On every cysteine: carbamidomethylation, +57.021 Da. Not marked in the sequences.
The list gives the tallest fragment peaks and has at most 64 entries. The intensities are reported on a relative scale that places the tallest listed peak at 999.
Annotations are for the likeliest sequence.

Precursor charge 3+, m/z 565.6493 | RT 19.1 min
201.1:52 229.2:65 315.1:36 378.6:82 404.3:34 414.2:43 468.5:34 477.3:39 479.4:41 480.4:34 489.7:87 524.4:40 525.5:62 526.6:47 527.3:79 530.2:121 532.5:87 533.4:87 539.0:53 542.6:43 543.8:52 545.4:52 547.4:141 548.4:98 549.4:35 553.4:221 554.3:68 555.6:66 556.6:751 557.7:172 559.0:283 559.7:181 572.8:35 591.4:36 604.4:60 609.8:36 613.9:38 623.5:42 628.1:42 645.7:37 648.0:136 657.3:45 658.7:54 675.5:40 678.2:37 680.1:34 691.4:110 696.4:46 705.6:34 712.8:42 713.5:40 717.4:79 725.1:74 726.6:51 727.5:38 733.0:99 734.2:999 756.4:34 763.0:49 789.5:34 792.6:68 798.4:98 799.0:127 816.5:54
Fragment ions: y14^2 at 734.2; parent-H2O^3 at 559.7; y12^2 at 648.0; y15^2 at 798.4; y14^3 at 489.7; b2 at 229.2; y6 at 657.3; b7 at 713.5; y7 at 756.4
Top hit: VEGDLKAPEVDLKGPK - 50%; or VEGDLKAPEVDIKGPK - 50%
Mass alone cannot separate the I and L versions.
Measured neutral mass: 1693.926 Da

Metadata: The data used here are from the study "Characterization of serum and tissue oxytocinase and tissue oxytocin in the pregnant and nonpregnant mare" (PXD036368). The sample derives from Equus caballus. Tissue homogenized in RIPA buffer, SDS-PAGE, gel bands excised, in-gel trypsin digestion; nanoLC on PepMap C18 with a 60 min gradient, Orbitrap Fusion positive mode, DDA with CID ion-trap MS/MS. Enzymatic digestion was performed using trypsin. Measured on Orbitrap Fusion. MS2 resolution: low (0.5 m/z tolerance).